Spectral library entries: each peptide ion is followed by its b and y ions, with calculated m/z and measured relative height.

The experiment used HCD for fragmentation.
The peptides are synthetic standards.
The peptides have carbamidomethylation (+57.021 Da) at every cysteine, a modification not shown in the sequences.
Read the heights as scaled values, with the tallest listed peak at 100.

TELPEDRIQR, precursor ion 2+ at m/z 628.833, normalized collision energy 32
(175.119, 29.0) <y1>
(231.098, 57.5) <b2>
(303.178, 2.3) <y2>
(344.198, 14.3) <y5 2+>
(416.262, 5.6) <y3>
(457.246, 23.6) <y7 2+>
(513.788, 100.0) <y8 2+>
(572.363, 16.8) <y4>
(578.309, 3.2) <y9 2+>
(685.304, 3.8) <b6>
(687.390, 2.6) <y5>
(841.405, 1.8) <b7>
(913.485, 9.4) <y7>
(954.489, 1.3) <b8>
(1082.548, 12.1) <b9>

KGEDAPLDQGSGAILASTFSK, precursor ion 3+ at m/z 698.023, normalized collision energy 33
(147.113, 17.5) <y1>
(186.124, 5.8) <b2>
(234.145, 25.5) <y2>
(299.645, 9.1) <b6 2+>
(315.166, 5.8) <b3>
(381.213, 18.7) <y3>
(413.701, 12.8) <b8 2+>
(430.193, 8.7) <b4>
(477.730, 4.5) <b9 2+>
(482.261, 16.8) <y4>
(501.230, 61.7) <b5>
(506.241, 24.0) <b10 2+>
(549.757, 5.6) <b11 2+>
(569.293, 59.4) <y5>
(578.267, 11.7) <b12 2+>
(598.283, 10.2) <b6>
(613.786, 14.1) <b13 2+>
(640.330, 81.5) <y6>
(670.328, 3.8) <b14 2+>
(711.367, 44.6) <b7>
(753.414, 100.0) <y7>
(826.394, 47.2) <b8>
(866.498, 40.3) <y8>
(954.453, 12.2) <b9>
(994.557, 23.0) <y10>
(1011.474, 7.1) <b10>
(1081.589, 9.7) <y11>
(1098.506, 6.7) <b11>
(1138.610, 13.0) <y12>
(1155.528, 7.4) <b12>
(1226.565, 26.6) <b13>

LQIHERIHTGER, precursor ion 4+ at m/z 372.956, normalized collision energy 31
(175.119, 30.4) <y1>
(231.619, 4.2) <y4 2+>
(242.150, 11.1) <b2>
(300.148, 7.6) <y5 2+>
(361.183, 22.2) <y3>
(378.864, 96.1) <y9 3+>
(416.558, 30.2) <y10 3+>
(434.741, 18.2) <y7 2+>
(462.231, 31.4) <y4>
(499.262, 71.6) <y8 2+>
(567.792, 100.0) <y9 2+>
(599.290, 6.9) <y5>
(712.374, 6.1) <y6>